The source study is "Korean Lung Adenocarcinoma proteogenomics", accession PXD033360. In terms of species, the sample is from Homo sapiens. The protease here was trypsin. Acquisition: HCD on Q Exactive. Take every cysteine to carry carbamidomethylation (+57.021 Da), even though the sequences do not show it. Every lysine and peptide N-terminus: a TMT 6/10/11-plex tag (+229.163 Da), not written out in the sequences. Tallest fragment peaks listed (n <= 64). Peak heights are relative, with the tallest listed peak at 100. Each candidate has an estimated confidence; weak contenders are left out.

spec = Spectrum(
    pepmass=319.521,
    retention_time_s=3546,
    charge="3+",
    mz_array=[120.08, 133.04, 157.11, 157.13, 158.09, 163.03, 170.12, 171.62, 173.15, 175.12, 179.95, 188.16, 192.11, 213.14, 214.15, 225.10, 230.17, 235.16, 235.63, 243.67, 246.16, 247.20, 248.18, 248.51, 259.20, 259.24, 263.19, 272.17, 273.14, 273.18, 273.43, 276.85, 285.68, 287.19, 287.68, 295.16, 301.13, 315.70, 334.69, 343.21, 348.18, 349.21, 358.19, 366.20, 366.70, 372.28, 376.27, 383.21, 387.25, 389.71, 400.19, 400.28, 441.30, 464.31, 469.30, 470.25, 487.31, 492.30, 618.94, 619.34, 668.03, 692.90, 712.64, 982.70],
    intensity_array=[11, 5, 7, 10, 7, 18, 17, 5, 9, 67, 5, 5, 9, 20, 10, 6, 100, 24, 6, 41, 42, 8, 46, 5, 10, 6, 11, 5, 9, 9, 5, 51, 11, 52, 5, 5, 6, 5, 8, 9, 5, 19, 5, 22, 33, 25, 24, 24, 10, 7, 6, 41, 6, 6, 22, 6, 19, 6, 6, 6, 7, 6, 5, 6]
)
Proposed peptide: GLSSHAR (confident, 99%)
Modifications: only the fixed ones
Formula: C37[13C]4H70N13[15N]O12
Explained intensity: 43%
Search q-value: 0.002
Protein's organism: Homo sapiens
Order not shown by the fragments: none
Matched peaks: {"230.17": "intact tag", "175.12": "y1", "287.19": "b1", "246.16": "y2", "400.28": "b2", "372.28": "a2", "383.21": "y3", "469.30": "b3-H2O", "487.31": "b3", "259.20": "a1", "192.11": "y3 2+", "157.11": "y1-H2O", "158.09": "y1-NH3", "470.25": "y4", "235.63": "y4 2+"}